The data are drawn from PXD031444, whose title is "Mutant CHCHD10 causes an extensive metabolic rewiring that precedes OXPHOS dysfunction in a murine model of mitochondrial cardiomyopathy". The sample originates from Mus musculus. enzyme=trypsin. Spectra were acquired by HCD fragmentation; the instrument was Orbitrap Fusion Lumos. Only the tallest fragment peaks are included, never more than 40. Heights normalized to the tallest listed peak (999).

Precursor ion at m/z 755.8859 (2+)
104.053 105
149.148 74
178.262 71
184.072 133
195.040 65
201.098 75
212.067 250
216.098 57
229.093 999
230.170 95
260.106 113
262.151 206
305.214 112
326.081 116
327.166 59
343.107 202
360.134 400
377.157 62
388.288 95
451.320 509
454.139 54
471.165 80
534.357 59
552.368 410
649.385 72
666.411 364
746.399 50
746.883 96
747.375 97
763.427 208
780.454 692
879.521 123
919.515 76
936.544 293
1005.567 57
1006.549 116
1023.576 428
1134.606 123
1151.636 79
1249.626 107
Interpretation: NNMQSGVNNTK[+304.2071] (near certain, 99%)
Modified residues: a TMTpro tag on K11
Calculated monoisotopic mass: 1509.7530 Da
Precursor error: +2.8 ppm
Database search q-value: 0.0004
Protein: NADH dehydrogenase [ubiquinone] iron-sulfur protein 4, mitochondrial (Ndufs4, Q9CXZ1)
Observed mass: 1509.757 Da
Stretches of unproven order: none
Peak identities: 229.093 b2 | 780.454 y4 | 451.320 y1 | 1023.576 y7 | 552.368 y2 | 360.134 b3 | 666.411 y3 | 936.544 y6 | 212.067 b2-NH3 | 763.427 y4-NH3 | 343.107 b3-NH3 | 1134.606 y8-NH3 | 879.521 y5 | 1006.549 y7-NH3 | 260.106 int. MQ | 305.214 whole tag | 104.053 immonium M | 747.375 precursor-NH3 2+ | 746.883 precursor-H2O 2+ | 471.165 b4-NH3 | 1151.636 y8 | 919.515 y6-NH3 | 201.098 a2 | 649.385 y3-NH3 | 534.357 y2-H2O | 1005.567 y7-H2O | 216.098 int. QS